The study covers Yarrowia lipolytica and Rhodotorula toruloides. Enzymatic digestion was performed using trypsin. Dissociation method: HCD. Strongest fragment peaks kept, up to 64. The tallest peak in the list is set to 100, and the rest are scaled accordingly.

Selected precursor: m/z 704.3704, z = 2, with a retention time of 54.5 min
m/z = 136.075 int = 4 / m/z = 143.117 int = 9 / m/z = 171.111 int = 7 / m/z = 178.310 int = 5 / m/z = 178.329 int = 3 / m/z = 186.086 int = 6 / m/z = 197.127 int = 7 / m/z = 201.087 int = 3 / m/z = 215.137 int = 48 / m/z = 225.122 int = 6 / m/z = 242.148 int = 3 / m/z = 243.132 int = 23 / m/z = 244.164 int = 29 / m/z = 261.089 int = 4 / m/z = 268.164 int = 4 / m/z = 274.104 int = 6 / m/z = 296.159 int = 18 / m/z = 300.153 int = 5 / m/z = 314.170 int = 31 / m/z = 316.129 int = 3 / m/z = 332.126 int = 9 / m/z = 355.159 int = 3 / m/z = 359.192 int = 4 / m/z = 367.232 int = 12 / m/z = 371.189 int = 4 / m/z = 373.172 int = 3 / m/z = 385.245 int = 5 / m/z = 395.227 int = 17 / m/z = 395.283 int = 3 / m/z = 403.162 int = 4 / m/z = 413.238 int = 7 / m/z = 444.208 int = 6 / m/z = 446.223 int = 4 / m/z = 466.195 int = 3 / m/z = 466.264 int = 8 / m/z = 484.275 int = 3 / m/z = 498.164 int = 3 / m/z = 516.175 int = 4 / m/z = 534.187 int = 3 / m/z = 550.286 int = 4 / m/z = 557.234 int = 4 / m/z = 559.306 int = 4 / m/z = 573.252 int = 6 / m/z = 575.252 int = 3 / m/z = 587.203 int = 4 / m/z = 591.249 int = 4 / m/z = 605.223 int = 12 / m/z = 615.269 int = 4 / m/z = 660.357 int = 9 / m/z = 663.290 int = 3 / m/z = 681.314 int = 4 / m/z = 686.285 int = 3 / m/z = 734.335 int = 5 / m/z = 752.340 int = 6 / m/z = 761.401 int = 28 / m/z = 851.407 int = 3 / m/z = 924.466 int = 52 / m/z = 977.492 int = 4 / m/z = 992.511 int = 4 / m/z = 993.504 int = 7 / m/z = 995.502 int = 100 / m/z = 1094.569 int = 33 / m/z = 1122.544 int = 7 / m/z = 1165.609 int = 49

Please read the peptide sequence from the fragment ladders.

A neutral mass of 1406.726 Da follows from the precursor at m/z 704.3704 with charge 2+.

y series, C-terminal residue first, counted from water plus a proton (19.018):
y2 244.164: +225.146 = possibly K + P
y3 359.192: +115.028 = D
y4 446.223: +87.031 = S
y5 559.306: +113.083 = L/I
y6 660.357: +101.051 = T
y7 761.401: +101.044 = T
y8 924.466: +163.065 = Y
y9 995.502: +71.036 = A
y10 1094.569: +99.067 = V
y11 1165.609: +71.040 = A
What remains between the final y ion and the whole peptide (MH+)? 242.12 = possibly E + L/I, or K + N

Beginning at a proton (1.007), read the b ions from the N-terminus:
b2 243.132: +242.125 = possibly E + L/I, or K + N
b3 314.170: +71.038 = A
b4 413.238: +99.068 = V
b5 484.275: +71.037 = A

Reading, N- to C-terminus: (242.125 Da)AVAYTTLSD(225.146 Da) (unresolved stretches are given as masses). Each L may be isoleucine.

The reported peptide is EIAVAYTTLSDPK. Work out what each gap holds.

242.125 Da is EI, whose residues add up to 242.127.
225.146 Da is PK, whose residues add up to 225.148.
Whole peptide: calculated 1406.729 Da, measured 1406.726.

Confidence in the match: 99%
Peak assignments: 136.075: immonium Y; 143.117: int(AV-CO); 171.111: int(AV); 215.137: a2+; 225.122: b2-H2O+; 242.148: int(AVA); 243.132: b2+; 244.164: y2+; 296.159: b3-H2O+; 314.170: b3+; 359.192: y3+; 385.245: a4+; 395.227: b4-H2O+; 413.238: b4+; 446.223: y4+; 466.264: b5-H2O+; 484.275: b5+; 559.306: y5+; 660.357: y6+; 761.401: y7+; 924.466: y8+; 977.492: y9-H2O+; 995.502: y9+; 1094.569: y10+; 1165.609: y11+